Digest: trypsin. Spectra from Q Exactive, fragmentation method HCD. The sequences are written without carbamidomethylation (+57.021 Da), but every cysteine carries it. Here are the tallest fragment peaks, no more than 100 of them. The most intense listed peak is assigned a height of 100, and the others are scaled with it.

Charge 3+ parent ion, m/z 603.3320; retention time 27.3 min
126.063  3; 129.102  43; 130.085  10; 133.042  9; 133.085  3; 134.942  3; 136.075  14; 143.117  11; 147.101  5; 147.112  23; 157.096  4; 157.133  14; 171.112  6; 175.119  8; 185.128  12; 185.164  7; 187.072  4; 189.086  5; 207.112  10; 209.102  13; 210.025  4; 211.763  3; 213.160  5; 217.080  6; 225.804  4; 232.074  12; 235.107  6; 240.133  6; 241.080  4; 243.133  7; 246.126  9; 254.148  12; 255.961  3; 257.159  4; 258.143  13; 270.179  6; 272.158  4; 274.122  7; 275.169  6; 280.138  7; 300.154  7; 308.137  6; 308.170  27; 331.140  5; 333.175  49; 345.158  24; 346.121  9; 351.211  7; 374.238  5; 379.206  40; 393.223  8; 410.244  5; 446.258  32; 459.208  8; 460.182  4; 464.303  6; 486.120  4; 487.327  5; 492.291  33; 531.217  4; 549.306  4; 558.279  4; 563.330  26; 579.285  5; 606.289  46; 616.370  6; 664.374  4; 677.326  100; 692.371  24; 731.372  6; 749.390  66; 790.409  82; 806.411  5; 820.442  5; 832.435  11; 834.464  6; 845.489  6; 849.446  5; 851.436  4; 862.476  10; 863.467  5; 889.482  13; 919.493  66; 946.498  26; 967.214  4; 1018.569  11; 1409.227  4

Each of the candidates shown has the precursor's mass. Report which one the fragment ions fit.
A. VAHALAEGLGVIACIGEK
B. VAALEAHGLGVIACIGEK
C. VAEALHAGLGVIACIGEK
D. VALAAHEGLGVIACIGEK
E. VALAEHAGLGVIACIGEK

VAHALAEGLGVIACIGEK (A).

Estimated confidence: 0.99
Peak assignments: y6+ (677.326), y7+ (790.409), b10+ (919.493), b8+ (749.390), y3+ (333.175), y5+ (606.289), y1-H2O+ (129.102), b4+ (379.206), b5+ (492.291), y4+ (446.258), b3+ (308.170), b6+ (563.330), y9+ (946.498), b7+ (692.371), IAC internal (345.158), y1+ (147.112), AL-CO internal (157.133), y2-H2O+ (258.143), y8+ (889.482), AH internal (209.102), AC internal (232.074), AL internal (185.128), a2+ (143.117), b11+ (1018.569), b9+ (862.476), y1-NH3+ (130.085), CI-CO internal (246.126), immonium C(cam) (133.042), AHAL internal (393.223), EGL internal (300.154), VI-CO internal (185.164), CI internal (274.122), AHA internal (280.138), a4+ (351.211), b2+ (171.112), LGV internal (270.179), CIG internal (331.140), VI internal (213.160), a7+ (664.374), EG internal (187.072), GV internal (157.096), CIGE internal (460.182)